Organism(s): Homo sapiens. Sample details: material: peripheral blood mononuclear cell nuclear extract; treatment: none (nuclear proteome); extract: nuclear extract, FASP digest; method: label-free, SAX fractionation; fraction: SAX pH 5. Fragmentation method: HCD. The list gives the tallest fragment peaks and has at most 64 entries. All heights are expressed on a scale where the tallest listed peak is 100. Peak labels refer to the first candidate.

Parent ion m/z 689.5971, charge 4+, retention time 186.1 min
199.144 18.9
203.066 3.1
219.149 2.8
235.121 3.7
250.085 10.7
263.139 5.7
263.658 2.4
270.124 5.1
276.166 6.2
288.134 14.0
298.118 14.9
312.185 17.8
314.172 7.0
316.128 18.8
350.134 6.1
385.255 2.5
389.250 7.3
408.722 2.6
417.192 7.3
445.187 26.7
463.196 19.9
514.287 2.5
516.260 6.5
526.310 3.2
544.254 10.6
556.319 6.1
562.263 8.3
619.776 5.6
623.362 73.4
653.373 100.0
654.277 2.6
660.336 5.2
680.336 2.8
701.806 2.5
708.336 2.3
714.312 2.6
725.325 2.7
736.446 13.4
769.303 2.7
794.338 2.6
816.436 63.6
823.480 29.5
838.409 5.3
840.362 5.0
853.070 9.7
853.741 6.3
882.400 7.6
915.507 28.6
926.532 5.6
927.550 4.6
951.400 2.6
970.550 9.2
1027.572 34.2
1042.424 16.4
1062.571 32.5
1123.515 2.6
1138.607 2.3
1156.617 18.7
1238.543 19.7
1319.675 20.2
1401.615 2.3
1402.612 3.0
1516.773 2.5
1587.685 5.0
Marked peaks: b2 (199.14) | y4²⁺ (263.66) | y2 (276.17) | y5²⁺ (312.19) | b3 (314.17) | internal-YEG (350.13) | y3 (389.25) | y9²⁺ (514.29) | y4 (526.31) | y5 (623.36) | y11²⁺ (660.34) | y6 (736.45) | y7 (823.48) | y14²⁺ (838.41) | y23³⁺ (853.07) | y8 (970.55) | y9 (1027.57) | y10-H2O (1138.61) | y10 (1156.62) | y11 (1319.68)
Candidates: {"VVDSGDGVTHIC[Carbamidomethyl]PVYEGFSLPHLTR": "near certain"}
Modified residues: carbamidomethylation on C12; Chemical formula: C122H187N33O38S; Mass error: +5.7 ppm; Protein: Actin-related protein 2 (ACTR2, P61160); Position in protein: 156-180; Species: Homo sapiens; Order not fixed by the main ion series: S4-I11, C12-V14, T24-R25